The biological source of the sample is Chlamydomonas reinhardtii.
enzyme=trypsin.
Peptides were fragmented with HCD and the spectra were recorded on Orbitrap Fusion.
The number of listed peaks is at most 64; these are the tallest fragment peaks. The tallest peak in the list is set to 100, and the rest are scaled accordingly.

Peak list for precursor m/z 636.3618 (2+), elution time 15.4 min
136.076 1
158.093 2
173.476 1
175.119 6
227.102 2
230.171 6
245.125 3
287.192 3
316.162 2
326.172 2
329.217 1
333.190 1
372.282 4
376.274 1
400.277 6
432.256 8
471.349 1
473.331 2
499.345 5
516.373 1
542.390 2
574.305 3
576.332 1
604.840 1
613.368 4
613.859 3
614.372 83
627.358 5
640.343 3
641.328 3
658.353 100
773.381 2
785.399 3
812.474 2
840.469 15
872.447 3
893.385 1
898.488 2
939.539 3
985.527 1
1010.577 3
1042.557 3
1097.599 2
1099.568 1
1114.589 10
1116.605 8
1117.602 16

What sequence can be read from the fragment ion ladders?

Precursor m/z 636.3618, charge 2+, neutral mass 1270.709 Da.

Here is the y series, read from the C-terminus and starting from water plus a proton (19.018):
y1 175.119: +156.101 = R
y3 333.190: +158.071 = a gap that may be A + S, or G + T (this step gives no order)
y4 432.256: +99.066 = V
y6 658.353: +226.097 = a gap that may be E + P (this step gives no order)
y7 773.381: +115.028 = D
y8 872.447: +99.066 = V
y9 985.527: +113.080 = L/I
From: last y ion; to: whole peptide (MH+); difference: 286.19 = G with the terminal +229.16

For the b series, read from the N-terminus and start from a proton (1.007):
b1 287.192: +286.185 = G with the terminal +229.16
b2 400.277: +113.085 = L/I
b3 499.345: +99.068 = V
b4 614.372: +115.027 = D
b6 840.469: +226.097 = a gap that may be E + P (this step gives no order)
b7 939.539: +99.070 = V
b8 1010.577: +71.038 = A
b9 1097.599: +87.022 = S
How far from the last b ion to MH+ minus water? 156.11 = R

Together the steps give (tmt)-GLVD(226.097 Da)VASR, with each open stretch written as its mass. L is written for L/I.

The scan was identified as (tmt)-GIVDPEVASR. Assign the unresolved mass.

The gap of 226.097 is PE, calculated 226.095.
Its calculated mass is 1270.708 Da, and the precursor gives 1270.709.

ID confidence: secure, 99%
Marked peaks: 158.093 [y1-NH3] | 175.119 [y1] | 227.102 [internal PE] | 230.171 [tag ion] | 245.125 [y2-NH3] | 287.192 [b1] | 316.162 [y3-NH3] | 326.172 [internal PEV] | 333.190 [y3] | 372.282 [a2] | 400.277 [b2] | 432.256 [y4] | 471.349 [a3] | 499.345 [b3] | 614.372 [b4] | 627.358 [precursor-H2O++] | 640.343 [y6-H2O] | 641.328 [y6-NH3] | 658.353 [y6] | 773.381 [y7] | 812.474 [a6] | 840.469 [b6] | 872.447 [y8] | 939.539 [b7] | 985.527 [y9] | 1010.577 [b8] | 1097.599 [b9]